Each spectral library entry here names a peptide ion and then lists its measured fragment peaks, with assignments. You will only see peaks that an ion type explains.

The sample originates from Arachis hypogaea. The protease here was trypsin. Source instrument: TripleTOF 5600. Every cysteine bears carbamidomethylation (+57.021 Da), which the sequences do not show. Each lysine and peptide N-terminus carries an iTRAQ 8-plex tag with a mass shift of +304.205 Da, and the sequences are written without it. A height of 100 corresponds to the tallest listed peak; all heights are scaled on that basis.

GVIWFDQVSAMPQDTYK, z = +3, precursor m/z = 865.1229
MZ=136.0759|INT=15 "immonium Y"
MZ=159.0890|INT=16 "immonium W"
MZ=226.1172|INT=15 "internal PQ"
MZ=244.0892|INT=13 "internal DQ"
MZ=362.2315|INT=32 "b1"
MZ=433.3030|INT=15 "a2"
MZ=449.1772|INT=14 "internal WFD"
MZ=451.3182|INT=59 "y1"
MZ=461.2943|INT=64 "b2"
MZ=574.3801|INT=100 "b3"
MZ=614.3786|INT=20 "y2"
MZ=760.4717|INT=38 "b4"
MZ=907.5280|INT=26 "b5"
MZ=958.5105|INT=12 "y5"
MZ=1022.5483|INT=25 "b6"
MZ=1055.5665|INT=32 "y6"
MZ=1150.6028|INT=20 "b7"
Match confidence: firm